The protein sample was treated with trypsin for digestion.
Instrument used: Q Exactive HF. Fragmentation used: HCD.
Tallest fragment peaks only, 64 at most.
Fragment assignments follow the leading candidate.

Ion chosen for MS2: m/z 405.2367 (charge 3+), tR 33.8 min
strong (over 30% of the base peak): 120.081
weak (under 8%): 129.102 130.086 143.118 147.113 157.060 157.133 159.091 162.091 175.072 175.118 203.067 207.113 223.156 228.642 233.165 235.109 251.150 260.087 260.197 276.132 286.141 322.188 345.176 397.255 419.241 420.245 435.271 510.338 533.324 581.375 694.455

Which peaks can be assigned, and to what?
147.113 (y1 +K); 260.197 (y2 +L); 397.255 (y3 +H); 510.338 (y4 +L); 581.375 (y5 +A); 694.455 (y6 +L); 235.109 (b2 +FS); 129.102 (y1-H2O); 130.086 (y1-NH3); 207.113 (a2); 175.072 (int SD-CO); 203.067 (int SD); 223.156 (int LH-CO); 251.150 (int LH); 260.087 (int SDG); 286.141 (int DGL); 322.188 (int ALH); 435.271 (int LALH); 120.081 (imm(F))

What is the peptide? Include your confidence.
FSDGLLALHLK, 0.99

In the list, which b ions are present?
b2.